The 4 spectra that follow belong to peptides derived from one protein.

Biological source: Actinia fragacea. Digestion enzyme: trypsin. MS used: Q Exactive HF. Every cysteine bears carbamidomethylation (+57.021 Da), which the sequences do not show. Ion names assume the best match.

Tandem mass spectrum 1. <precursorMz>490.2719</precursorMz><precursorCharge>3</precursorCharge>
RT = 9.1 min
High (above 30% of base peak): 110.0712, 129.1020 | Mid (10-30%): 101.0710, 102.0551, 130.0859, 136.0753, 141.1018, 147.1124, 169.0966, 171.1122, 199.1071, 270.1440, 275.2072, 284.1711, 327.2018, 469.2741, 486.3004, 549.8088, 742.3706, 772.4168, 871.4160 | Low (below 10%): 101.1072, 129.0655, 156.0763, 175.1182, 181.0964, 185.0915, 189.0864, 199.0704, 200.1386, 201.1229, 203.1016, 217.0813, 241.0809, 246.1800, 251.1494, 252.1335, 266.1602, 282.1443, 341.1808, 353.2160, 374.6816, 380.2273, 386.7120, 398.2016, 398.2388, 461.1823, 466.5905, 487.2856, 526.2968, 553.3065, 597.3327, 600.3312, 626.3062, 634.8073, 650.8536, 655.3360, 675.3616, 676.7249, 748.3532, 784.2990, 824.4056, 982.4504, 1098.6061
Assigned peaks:
101.11 → immonium K
129.10 → y1-H2O
130.09 → y1-NH3
141.10 → a2
147.11 → y1
169.10 → b2
252.13 → b3-H2O
270.14 → b3
275.21 → y2
327.20 → internal-PTK
341.18 → internal-PDK
386.71 → y7²⁺
466.59 → y13³⁺
469.27 → y4-H2O
487.29 → y4
549.81 → y10²⁺
600.33 → y11²⁺
650.85 → y12²⁺
675.36 → y6
772.42 → y7
1098.61 → y10
Peptide candidates:
#1 APTTPTKPSTPDKK (prob. 99%)

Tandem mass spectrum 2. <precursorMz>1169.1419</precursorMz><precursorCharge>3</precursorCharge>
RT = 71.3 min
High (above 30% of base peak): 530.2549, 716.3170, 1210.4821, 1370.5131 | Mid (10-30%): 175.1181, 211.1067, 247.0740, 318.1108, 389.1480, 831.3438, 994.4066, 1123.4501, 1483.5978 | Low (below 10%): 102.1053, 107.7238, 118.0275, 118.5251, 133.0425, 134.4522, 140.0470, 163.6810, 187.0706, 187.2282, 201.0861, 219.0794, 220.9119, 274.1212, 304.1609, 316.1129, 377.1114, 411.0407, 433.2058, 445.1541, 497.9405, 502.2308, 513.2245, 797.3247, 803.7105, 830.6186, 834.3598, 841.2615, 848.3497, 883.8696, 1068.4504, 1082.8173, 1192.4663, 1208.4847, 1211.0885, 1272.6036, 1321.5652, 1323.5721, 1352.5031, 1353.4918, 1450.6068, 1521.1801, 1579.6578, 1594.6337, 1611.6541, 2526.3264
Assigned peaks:
133.04 → immonium C(cam)
175.12 → y1
187.07 → internal-DA
201.09 → internal-AE
219.08 → a2
247.07 → b2
274.12 → internal-LC
304.16 → y2
316.11 → internal-EDA
318.11 → b3
377.11 → internal-CSE
389.15 → b4
433.21 → y3
445.15 → internal-EEDA
502.23 → b5
513.22 → y4-NH3
530.25 → y4
716.32 → y6
797.32 → y13-H2O²⁺
831.34 → y7
994.41 → y8
1068.45 → b19²⁺
1123.45 → y9
1192.47 → y10-H2O
1208.48 → b11
1210.48 → y10
1321.57 → b12
1352.50 → y11-H2O
1353.49 → y11-NH3
1370.51 → y11
1450.61 → b13
1483.60 → y12
1579.66 → b14
1611.65 → y13
Peptide candidates:
#1 DMAALDDKCTSLEEDAEQLCSEYDGEPEER (prob. 99%)

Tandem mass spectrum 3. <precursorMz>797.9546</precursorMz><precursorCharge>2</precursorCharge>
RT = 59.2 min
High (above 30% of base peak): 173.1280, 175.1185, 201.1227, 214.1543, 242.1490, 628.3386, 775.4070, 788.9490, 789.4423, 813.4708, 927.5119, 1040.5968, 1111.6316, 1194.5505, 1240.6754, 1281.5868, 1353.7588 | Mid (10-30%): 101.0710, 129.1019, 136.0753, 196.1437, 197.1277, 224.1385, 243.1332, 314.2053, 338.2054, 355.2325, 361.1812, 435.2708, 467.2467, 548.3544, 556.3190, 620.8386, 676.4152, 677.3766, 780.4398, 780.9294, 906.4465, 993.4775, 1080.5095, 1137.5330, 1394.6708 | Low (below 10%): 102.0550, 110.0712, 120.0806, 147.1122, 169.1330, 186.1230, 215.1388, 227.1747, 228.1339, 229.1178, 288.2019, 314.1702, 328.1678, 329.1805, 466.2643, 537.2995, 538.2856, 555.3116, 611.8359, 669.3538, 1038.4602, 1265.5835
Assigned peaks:
101.07 → a1
102.06 → immonium E
110.07 → immonium H
120.08 → immonium F
175.12 → y1
214.15 → a2
215.14 → internal-IE-CO
224.14 → b2-H2O
227.17 → internal-LI
228.13 → internal-LN
242.15 → b2
243.13 → internal-IE
288.20 → y2
314.17 → internal-IEA
338.21 → b3-NH3
355.23 → b3
435.27 → y3
466.26 → b4-H2O
467.25 → b4-NH3
537.30 → b5-H2O
538.29 → b5-NH3
548.35 → y4
555.31 → b5
556.32 → y9²⁺
611.84 → y10-H2O²⁺
620.84 → y10²⁺
676.42 → y5
677.38 → y11²⁺
788.95 → precursor-H2O²⁺
789.44 → precursor-NH3²⁺
813.47 → y6
927.51 → y7
1040.60 → y8
1111.63 → y9
1240.68 → y10
1353.76 → y11
Peptide candidates:
#1 QLIEALNHQLFIR (prob. 99%)

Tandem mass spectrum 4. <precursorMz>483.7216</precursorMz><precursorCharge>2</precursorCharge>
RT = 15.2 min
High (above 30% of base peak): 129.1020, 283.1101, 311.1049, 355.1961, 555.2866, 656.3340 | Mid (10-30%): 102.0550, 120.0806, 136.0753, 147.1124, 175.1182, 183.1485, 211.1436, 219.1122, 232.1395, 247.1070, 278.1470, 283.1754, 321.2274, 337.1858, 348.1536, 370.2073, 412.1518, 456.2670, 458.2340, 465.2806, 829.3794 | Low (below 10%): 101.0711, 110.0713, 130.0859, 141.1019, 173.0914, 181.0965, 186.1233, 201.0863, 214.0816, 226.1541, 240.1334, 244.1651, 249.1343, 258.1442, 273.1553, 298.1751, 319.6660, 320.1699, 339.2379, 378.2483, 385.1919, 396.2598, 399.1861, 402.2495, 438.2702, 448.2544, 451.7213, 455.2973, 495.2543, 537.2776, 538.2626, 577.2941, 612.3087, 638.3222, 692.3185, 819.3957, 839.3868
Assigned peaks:
102.06 → immonium E
136.08 → immonium Y
175.12 → y1
232.14 → y2
247.11 → b2-CH4SO
278.15 → y5²⁺
283.11 → a2
311.10 → b2
319.67 → y6-H2O²⁺
348.15 → b3-CH4SO
412.15 → b3
451.72 → precursor-CH4SO²⁺
458.23 → y4
537.28 → y5-H2O
538.26 → y5-NH3
555.29 → y5
638.32 → y6-H2O
656.33 → y6
819.40 → y7
Peptide candidates:
#1 M(ox)YTPPEGR (prob. 99%)

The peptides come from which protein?
Spectrin beta chain (LOC116290061, A0A6P8HCV3, Actinia tenebrosa).